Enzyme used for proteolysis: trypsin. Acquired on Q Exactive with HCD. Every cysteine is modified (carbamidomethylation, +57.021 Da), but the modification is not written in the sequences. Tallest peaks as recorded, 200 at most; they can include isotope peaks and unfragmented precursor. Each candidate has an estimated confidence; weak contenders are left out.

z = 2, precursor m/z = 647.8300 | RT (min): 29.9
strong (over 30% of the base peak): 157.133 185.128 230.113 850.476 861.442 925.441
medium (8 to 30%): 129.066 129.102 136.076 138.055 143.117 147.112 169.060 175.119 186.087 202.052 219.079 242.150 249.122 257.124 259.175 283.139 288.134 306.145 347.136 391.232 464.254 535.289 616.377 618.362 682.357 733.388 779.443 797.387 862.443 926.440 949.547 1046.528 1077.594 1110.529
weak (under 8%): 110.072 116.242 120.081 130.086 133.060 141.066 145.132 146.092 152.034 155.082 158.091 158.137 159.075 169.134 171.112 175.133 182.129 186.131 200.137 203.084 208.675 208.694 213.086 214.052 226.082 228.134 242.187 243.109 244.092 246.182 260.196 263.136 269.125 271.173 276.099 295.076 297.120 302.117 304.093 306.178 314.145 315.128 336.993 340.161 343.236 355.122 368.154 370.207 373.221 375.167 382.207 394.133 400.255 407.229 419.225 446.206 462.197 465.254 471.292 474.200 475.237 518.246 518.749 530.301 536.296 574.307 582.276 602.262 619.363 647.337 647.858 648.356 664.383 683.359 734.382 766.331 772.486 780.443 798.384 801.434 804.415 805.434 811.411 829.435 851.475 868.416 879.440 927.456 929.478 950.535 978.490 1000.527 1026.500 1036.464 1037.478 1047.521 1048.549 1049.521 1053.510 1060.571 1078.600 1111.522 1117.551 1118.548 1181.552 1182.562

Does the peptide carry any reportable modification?
Yes. On the peptide: oxidation on M11.

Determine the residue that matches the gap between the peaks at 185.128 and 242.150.
The difference is 57.022, which corresponds to glycine (G), residue mass 57.021.

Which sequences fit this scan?
IAGQGADFAGM[+15.9949]LK (0.99)

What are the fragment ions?
120.081 (immonium F); 129.102 (y1-H2O); 130.086 (y1-NH3); 147.112 (y1); 157.133 (a2); 158.137 (a2 isotope); 185.128 (b2); 186.131 (b2 isotope); 242.150 (b3); 242.187 (y2-H2O); 243.109 (GQG internal); 244.092 (GAD internal); 257.124 (AGQ internal); 260.196 (y2); 276.099 (AGM[+15.9949] internal); 314.145 (AGQG internal); 343.236 (y3-CH4SO); 370.207 (b4); 400.255 (y4-CH4SO); 407.229 (y3); 464.254 (y4); 465.254 (y4 isotope); 471.292 (y5-CH4SO); 518.246 (y10-H2O²⁺); 518.749 (y10-H2O²⁺ isotope); 535.289 (y5); 536.296 (y5 isotope); 582.276 (y12-H2O²⁺); 618.362 (y6-CH4SO); 619.363 (y6-CH4SO isotope); 682.357 (y6); 683.359 (y6 isotope); 733.388 (y7-CH4SO); 797.387 (y7); 798.384 (y7 isotope); 861.442 (y9-CH4SO); 862.443 (y9-CH4SO isotope); 868.416 (y8); 925.441 (y9); 926.440 (y9 isotope); 1036.464 (y10-NH3); 1046.528 (y11-CH4SO); 1053.510 (y10); 1110.529 (y11); 1111.522 (y11 isotope); 1181.552 (y12); 1182.562 (y12 isotope)

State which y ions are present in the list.
y1, y2, y3, y4, y5, y6, y7, y8, y9, y10, y11 and y12.

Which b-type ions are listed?
b2, b3 and b4.